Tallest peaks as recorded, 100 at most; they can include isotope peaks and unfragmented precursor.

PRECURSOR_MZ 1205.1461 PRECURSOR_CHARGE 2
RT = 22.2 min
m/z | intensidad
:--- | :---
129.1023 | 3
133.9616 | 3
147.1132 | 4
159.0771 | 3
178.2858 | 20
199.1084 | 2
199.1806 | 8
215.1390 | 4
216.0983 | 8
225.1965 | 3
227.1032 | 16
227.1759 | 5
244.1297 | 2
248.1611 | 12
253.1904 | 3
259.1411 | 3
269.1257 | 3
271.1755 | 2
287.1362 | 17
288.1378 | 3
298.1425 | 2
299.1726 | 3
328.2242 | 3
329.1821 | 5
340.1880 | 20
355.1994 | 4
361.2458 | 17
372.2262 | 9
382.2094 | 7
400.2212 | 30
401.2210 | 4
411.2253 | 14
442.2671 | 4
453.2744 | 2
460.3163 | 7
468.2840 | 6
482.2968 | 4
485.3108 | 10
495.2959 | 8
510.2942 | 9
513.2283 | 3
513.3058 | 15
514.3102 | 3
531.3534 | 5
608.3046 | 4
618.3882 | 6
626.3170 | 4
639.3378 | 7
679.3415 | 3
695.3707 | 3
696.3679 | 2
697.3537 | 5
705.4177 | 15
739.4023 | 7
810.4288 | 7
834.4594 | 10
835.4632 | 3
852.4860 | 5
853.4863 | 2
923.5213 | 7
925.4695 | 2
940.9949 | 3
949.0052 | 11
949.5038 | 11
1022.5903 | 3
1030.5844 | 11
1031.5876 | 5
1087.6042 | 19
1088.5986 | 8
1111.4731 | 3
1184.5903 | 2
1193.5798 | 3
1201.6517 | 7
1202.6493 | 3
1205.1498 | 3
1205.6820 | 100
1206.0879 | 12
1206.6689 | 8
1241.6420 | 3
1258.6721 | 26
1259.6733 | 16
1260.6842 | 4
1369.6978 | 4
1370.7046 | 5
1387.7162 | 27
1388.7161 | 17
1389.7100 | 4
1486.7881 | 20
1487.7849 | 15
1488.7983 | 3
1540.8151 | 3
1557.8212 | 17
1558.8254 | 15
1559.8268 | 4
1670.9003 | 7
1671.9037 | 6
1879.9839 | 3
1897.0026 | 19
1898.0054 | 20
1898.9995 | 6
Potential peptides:
* IITGGAPELAVEGNGPVESSAVLTK (99%)
Formula: C105H177N27O37; Theoretical neutral mass: 2408.2799 Da; Precursor mass error: -0.9 ppm; Precursor neutral mass: 2408.278 Da; Order not fixed by the main ion series: P7-E8, P16-V17
Peak identities: 129.1023 y1-H2O, 147.1132 y1, 159.0771 internal TG, 199.1084 internal PE-CO, 199.1806 a2, 215.1390 internal IT, 216.0983 internal TGG, 227.1032 internal PE, 227.1759 b2, 248.1611 y2, 269.1257 internal NGP, 287.1362 internal TGGA, 288.1378 internal TGGA iso1, 298.1425 internal APE, 328.2242 b3, 329.1821 internal ITGG, 340.1880 internal PEL, 361.2458 y3, 411.2253 internal APEL, 442.2671 b5, 460.3163 y4, 485.3108 a6, 495.2959 b6-H2O, 510.2942 internal PELAV, 513.3058 b6, 514.3102 b6 iso1, 531.3534 y5, 618.3882 y6, 639.3378 internal PELAVE, 705.4177 y7, 739.4023 b8, 834.4594 y8, 835.4632 y8 iso1, 852.4860 b9, 853.4863 b9 iso1, 923.5213 b10, 949.0052 y19^2, 949.5038 y19^2 iso1, 1022.5903 b11, 1030.5844 y10, 1031.5876 y10 iso1, 1087.6042 y11, 1088.5986 y11 iso1, 1201.6517 y12, 1202.6493 y12 iso1, 1205.1498 precursor^2, 1241.6420 y13-NH3, 1258.6721 y13, 1259.6733 y13 iso1, 1260.6842 y13 iso2, 1369.6978 y14-H2O, 1370.7046 y14-H2O iso1, 1387.7162 y14, 1388.7161 y14 iso1, 1389.7100 y14 iso2, 1486.7881 y15, 1487.7849 y15 iso1, 1488.7983 y15 iso2, 1557.8212 y16, 1558.8254 y16 iso1, 1559.8268 y16 iso2, 1670.9003 y17, 1671.9037 y17 iso1, 1879.9839 y19-NH3, 1897.0026 y19, 1898.0054 y19 iso1, 1898.9995 y19 iso2

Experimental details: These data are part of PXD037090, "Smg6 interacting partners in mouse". Species sampled: Mus musculus. Conditions of this sample: material: chromatoid body from testis; genotype: control (Smg6 floxed, Ngn3-Cre negative); extract: DDX4 immunoprecipitation (chromatoid body isolation). Digestion was done with trypsin. How were the spectra acquired? On LTQ Orbitrap Elite, using HCD.